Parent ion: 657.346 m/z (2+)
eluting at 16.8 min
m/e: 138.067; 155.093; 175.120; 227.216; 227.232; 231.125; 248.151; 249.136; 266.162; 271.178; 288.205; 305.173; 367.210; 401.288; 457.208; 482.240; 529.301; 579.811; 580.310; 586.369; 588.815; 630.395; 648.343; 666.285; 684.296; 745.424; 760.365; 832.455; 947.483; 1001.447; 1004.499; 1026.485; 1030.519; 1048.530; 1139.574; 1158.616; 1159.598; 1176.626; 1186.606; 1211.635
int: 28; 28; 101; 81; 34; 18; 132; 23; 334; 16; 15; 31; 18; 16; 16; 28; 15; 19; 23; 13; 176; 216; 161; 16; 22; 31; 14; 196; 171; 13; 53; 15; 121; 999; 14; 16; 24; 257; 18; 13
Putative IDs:
* HKTDSDTQLIR | almost certain, 99%
Bond coverage: 9 of 10
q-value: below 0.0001
From protein: Chaperonin-containing TCP1, subunit 6A (zeta 1) (cct6a, Q7ZYX4)
Position in protein: 198-208
Taxon: Danio rerio
Annotated peaks:
m/z 175.120: y1
m/z 288.205: y2
m/z 401.288: y3
m/z 630.395: y5
m/z 745.424: y6
m/z 832.455: y7
m/z 947.483: y8
m/z 1048.530: y9
m/z 1176.626: y10
m/z 588.815: y10 2+
m/z 266.162: b2
m/z 367.210: b3
m/z 482.240: b4
m/z 684.296: b6
m/z 457.208: b8 2+
m/z 1026.485: b9
m/z 1139.574: b10
m/z 271.178: y2-NH3
m/z 1030.519: y9-H2O
m/z 1158.616: y10-H2O
m/z 1159.598: y10-NH3
m/z 579.811: y10-H2O 2+
m/z 248.151: b2-H2O
m/z 249.136: b2-NH3
m/z 666.285: b6-H2O
m/z 648.343: parent-H2O 2+
m/z 580.310: y10-H2O 2+ isotope

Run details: Source species: Danio rerio. The enzyme used for digestion was trypsin. Fragmented by HCD.